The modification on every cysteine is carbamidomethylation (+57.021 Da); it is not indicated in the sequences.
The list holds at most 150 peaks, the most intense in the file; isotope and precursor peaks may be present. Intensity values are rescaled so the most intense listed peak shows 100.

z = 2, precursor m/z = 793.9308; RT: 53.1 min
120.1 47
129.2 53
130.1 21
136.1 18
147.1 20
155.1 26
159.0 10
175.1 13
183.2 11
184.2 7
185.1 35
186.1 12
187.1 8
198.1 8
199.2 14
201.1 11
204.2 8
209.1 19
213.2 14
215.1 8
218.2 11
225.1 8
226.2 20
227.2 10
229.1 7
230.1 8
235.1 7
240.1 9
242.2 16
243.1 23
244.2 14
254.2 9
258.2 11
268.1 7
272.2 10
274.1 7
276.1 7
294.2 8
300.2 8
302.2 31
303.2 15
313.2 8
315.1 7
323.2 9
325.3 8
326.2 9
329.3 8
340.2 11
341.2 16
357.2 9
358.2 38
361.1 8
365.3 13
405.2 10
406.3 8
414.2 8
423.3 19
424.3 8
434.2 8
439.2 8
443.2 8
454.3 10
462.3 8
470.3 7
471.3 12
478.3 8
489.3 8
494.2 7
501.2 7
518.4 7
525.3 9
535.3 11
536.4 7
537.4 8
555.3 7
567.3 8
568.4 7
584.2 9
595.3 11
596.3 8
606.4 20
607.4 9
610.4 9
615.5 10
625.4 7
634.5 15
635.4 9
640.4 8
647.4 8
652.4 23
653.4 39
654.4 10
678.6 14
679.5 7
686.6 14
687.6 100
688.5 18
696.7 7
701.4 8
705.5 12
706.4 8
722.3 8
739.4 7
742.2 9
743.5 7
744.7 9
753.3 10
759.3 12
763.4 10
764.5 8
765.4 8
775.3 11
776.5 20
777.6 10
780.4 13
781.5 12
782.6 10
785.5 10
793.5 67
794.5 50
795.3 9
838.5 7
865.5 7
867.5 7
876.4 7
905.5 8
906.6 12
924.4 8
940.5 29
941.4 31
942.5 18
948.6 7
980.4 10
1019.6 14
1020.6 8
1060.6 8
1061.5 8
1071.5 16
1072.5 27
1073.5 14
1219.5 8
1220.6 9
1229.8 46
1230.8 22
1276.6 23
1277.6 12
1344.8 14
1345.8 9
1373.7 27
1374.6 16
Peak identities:
120.1  F immonium
129.2  y_1-H2O
147.1  y_1
201.1  y_2-NH3
215.1  a_2
218.2  y_2
225.1  b_2-H2O
226.2  b_2-NH3
243.1  b_2
340.2  b_3-H2O
341.2  b_3-NH3
358.2  b_3
365.3  y_3
478.3  y_4
535.3  y_5
606.4  y_6
607.4  y_6 iso1
615.5  y_12(2+)
705.5  y_7
776.5  y_8
777.6  y_8 iso1
865.5  b_8-NH3
905.5  y_9
1019.6  y_10
1020.6  y_10 iso1
1229.8  y_12
1230.8  y_12 iso1
1344.8  y_13
1345.8  y_13 iso1
Peptide: NKDPINEAVAGIFAK
Confidence: almost certain
Modified residues: none | Elemental formula: C71H115N19O22 | Bonds covered: 12 of 14 | Residues the ladder does not order: N1-K2, P4-I5

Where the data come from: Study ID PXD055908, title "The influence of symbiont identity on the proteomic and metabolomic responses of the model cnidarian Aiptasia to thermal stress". The sample is from Exaiptasia diaphana. Digestion was done with trypsin. The measurements used Orbitrap Fusion Lumos as the mass spectrometer and HCD for fragmentation. The fragment scans are low resolution (about ±0.5 m/z).